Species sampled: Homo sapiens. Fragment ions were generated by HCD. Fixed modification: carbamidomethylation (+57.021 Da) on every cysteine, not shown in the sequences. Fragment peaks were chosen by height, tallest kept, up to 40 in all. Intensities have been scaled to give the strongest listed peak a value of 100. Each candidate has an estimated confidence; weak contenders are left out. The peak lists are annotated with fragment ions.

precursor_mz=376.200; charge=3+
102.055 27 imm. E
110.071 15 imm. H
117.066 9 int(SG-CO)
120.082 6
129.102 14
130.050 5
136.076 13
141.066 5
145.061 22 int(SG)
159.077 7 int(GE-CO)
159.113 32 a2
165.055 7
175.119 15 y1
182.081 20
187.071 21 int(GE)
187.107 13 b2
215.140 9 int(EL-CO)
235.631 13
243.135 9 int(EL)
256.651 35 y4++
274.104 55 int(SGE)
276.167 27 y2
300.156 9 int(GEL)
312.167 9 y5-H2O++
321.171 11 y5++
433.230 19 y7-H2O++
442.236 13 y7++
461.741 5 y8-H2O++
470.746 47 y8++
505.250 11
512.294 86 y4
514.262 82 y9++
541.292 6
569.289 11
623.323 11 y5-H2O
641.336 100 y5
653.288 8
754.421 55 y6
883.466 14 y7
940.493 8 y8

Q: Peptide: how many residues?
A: Its length is 10 residues.

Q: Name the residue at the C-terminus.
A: Arginine, written R.

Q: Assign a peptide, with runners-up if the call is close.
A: VSGELEHVTR
Confidence: 99%
Runners-up: n/a

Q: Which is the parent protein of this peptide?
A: ATP-dependent 6-phosphofructokinase, liver type (PFKL, P17858), residues 762 to 771.

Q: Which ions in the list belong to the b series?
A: b2.